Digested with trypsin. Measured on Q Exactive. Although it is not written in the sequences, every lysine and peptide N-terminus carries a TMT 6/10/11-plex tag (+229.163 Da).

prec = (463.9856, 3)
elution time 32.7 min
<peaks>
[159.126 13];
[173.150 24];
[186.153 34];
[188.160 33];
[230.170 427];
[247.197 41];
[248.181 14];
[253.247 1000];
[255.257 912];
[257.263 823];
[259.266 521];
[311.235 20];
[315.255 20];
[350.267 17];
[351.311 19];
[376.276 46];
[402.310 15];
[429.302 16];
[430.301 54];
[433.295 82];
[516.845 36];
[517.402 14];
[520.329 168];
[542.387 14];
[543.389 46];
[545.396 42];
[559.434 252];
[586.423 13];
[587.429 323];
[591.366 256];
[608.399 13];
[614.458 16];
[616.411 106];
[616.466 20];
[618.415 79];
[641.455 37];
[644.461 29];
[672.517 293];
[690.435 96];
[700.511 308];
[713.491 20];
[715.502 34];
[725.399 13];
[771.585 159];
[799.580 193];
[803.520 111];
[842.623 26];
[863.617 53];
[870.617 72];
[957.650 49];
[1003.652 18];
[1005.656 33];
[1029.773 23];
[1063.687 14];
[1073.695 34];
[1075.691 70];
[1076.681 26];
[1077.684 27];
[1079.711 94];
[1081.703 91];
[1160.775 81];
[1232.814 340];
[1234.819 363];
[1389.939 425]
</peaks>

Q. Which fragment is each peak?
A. 376.28 -> y1 | 433.30 -> y2 | 520.33 -> y3 | 591.37 -> y4 | 690.44 -> y5 | 803.52 -> y6 | 587.43 -> b1 | 700.51 -> b2 | 799.58 -> b3 | 870.62 -> b4 | 957.65 -> b5 | 559.43 -> a1 | 672.52 -> a2 | 771.59 -> a3 | 842.62 -> a4 | 1389.94 -> precursor | 230.17 -> cleaved tag

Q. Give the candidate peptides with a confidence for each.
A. KLVASGK (99%)

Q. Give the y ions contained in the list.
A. y1, y2, y3, y4, y5 and y6.